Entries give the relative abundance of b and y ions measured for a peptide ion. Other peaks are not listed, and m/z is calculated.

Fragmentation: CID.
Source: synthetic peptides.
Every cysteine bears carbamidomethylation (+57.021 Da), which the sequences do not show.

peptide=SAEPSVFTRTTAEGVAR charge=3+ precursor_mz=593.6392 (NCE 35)
• 288.119=11 "b3"
• 345.224=1 "y3"
• 402.246=3 "y4"
• 480.765=3 "y9 2+"
• 488.248=3 "b9 2+"
• 531.289=8 "y5"
• 538.772=2 "b10 2+"
• 571.272=4 "b6"
• 602.326=6 "y6"
• 604.823=13 "y11 2+"
• 624.815=3 "b12 2+"
• 654.357=3 "y12 2+"
• 689.336=2 "b13 2+"
• 697.873=4 "y13 2+"
• 703.373=2 "y7"
• 718.341=2 "b7"
• 746.399=100 "y14 2+"
• 767.381=1 "b15 2+"
• 802.899=4 "b16 2+"
• 804.421=2 "y8"
• 810.921=23 "y15 2+"

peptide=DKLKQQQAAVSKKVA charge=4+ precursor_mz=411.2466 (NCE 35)
• 244.129=4 "b2"
• 266.676=6 "y5 2+"
• 307.187=1 "b5 2+"
• 314.179=1 "b8 3+"
• 316.211=3 "y6 2+"
• 317.218=4 "y3"
• 337.858=2 "b9 3+"
• 343.873=2 "y10 3+"
• 351.729=3 "y7 2+"
• 357.213=4 "b3"
• 371.216=2 "b6 2+"
• 386.559=3 "y11 3+"
• 387.248=7 "y8 2+"
• 399.891=7 "b11 3+"
• 429.258=15 "y12 3+"
• 435.246=5 "b7 2+"
• 442.589=6 "b12 3+"
• 445.313=5 "y4"
• 451.277=4 "y9 2+"
• 466.952=100 "y13 3+"
• 470.764=9 "b8 2+"
• 485.308=9 "b4"
• 506.283=11 "b9 2+"
• 509.651=4 "y14 3+"
• 515.306=7 "y10 2+"
• 518.310=28 "b14 3+"
• 532.345=15 "y5"
• 555.817=2 "b10 2+"
• 579.336=9 "y11 2+"
• 599.333=1 "b11 2+"
• 613.367=2 "b5"
• 631.414=5 "y6"
• 643.383=1 "y12 2+"
• 702.451=2 "y7"

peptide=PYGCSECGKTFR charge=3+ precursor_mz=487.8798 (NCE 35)
• 261.123=5 "b2"
• 384.695=8 "y6 2+"
• 423.235=4 "y3"
• 478.175=4 "b4"
• 572.747=4 "y9 2+"
• 601.258=100 "y10 2+"
• 608.352=3 "y5"
• 682.790=58 "y11 2+"
• 694.250=1 "b6"
• 768.382=2 "y6"
• 984.457=1 "y8"

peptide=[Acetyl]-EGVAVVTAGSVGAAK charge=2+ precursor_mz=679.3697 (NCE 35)
• 218.150=4 "y2"
• 229.082=4 "b2"
• 289.187=27 "y3"
• 295.169=2 "y7 2+"
• 328.150=19 "b3"
• 330.687=2 "y8 2+"
• 346.208=18 "y4"
• 381.211=3 "y9 2+"
• 399.187=27 "b4"
• 445.277=16 "y5"
• 480.280=4 "y11 2+"
• 498.256=36 "b5"
• 515.798=6 "y12 2+"
• 532.309=28 "y6"
• 565.332=12 "y13 2+"
• 589.330=100 "y7"
• 593.843=10 "y14 2+"
• 597.324=42 "b6"
• 660.367=43 "y8"
• 698.372=17 "b7"
• 761.415=43 "y9"
• 769.409=15 "b8"
• 826.430=23 "b9"
• 860.484=48 "y10"
• 913.463=14 "b10"
• 959.552=15 "y11"
• 1012.531=9 "b11"
• 1030.589=13 "y12"
• 1069.552=40 "b12"
• 1140.589=13 "b13"
• 1211.627=18 "b14"

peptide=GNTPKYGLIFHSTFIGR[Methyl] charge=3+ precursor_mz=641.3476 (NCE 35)
• 189.135=2 "y1"
• 246.156=3 "y2"
• 273.119=6 "b3"
• 359.240=6 "y3"
• 416.227=43 "y7 2+"
• 472.764=6 "b9 2+"
• 489.761=24 "y8 2+"
• 498.267=3 "b5"
• 506.309=19 "y4"
• 546.298=9 "b10 2+"
• 602.846=2 "y10 2+"
• 607.356=47 "y5"
• 614.827=35 "b11 2+"
• 631.356=13 "y11 2+"
• 658.343=22 "b12 2+"
• 661.330=3 "b6"
• 694.388=100 "y6"
• 708.867=8 "b13 2+"
• 712.888=24 "y12 2+"
• 718.352=2 "b7"
• 776.935=5 "y13 2+"
• 782.401=5 "b14 2+"
• 825.462=96 "y14 2+"
• 831.447=46 "y7"
• 838.943=8 "b15 2+"
• 867.454=3 "b16 2+"
• 875.986=11 "y15 2+"
• 944.520=21 "b9"
• 978.516=11 "y8"
• 1091.600=34 "y9"

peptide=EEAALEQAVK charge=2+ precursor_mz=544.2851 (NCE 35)
• 246.181=7 "y2"
• 259.092=4 "b2"
• 317.218=7 "y3"
• 330.130=3 "b3"
• 344.205=1 "y6 2+"
• 379.724=3 "y7 2+"
• 401.167=3 "b4"
• 415.243=13 "y8 2+"
• 445.277=25 "y4"
• 514.251=6 "b5"
• 574.320=100 "y5"
• 643.293=2 "b6"
• 687.404=69 "y6"
• 758.441=18 "y7"
• 829.478=16 "y8"
• 842.389=2 "b8"
• 941.457=6 "b9"